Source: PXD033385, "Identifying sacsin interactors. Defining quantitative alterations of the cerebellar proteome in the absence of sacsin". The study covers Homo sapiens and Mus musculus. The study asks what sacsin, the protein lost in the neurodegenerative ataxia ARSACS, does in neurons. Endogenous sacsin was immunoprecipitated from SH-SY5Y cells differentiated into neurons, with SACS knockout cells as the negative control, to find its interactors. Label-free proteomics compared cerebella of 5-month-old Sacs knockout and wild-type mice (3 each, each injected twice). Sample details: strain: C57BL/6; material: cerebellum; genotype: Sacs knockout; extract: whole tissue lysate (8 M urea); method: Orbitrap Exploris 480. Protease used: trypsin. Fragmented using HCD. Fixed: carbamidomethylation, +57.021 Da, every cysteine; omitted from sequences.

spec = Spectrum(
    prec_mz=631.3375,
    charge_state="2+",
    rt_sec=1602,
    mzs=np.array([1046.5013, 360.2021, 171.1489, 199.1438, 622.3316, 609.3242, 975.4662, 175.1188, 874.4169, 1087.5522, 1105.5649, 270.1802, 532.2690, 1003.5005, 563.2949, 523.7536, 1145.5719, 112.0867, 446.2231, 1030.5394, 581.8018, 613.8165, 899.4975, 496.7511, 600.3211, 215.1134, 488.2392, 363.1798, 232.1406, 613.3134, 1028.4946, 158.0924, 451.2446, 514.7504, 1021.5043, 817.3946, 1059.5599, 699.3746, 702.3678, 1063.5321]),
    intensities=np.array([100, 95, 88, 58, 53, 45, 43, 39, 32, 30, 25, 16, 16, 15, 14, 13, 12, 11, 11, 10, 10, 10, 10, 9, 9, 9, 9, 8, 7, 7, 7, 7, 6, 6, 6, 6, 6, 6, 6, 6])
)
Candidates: {"VVATGDRTVMGR": 0.99}
Modified residues: none
Molecular formula: C51H92N18O17S
Calculated monoisotopic mass: 1260.6609 Da
Bonds covered: 9 of 11
Neutral mass: 1260.660 Da
Specificity: one end was not made by the enzyme
Order not shown by the fragments: G5-D6, T8-V9
Ions assigned: y10-NH3 1046.5013 | y6^2+ 360.2021 | a2 171.1489 | b2 199.1438 | prec-H2O^2+ 622.3316 | y9-NH3 975.4662 | y1 175.1188 | y8-NH3 874.4169 | b11 1087.5522 | b3 270.1802 | y10^2+ 532.2690 | y5 563.2949 | y10-NH3^2+ 523.7536 | y11-NH3 1145.5719 | immonium R-NH3 112.0867 | y8^2+ 446.2231 | b10 1030.5394 | y11^2+ 581.8018 | b9 899.4975 | y9^2+ 496.7511 | y2-NH3 215.1134 | y9-NH3^2+ 488.2392 | y3 363.1798 | y2 232.1406 | y1-NH3 158.0924 | y7-NH3 817.3946 | a11 1059.5599 | b7 699.3746 | y6-NH3 702.3678 | y10 1063.5321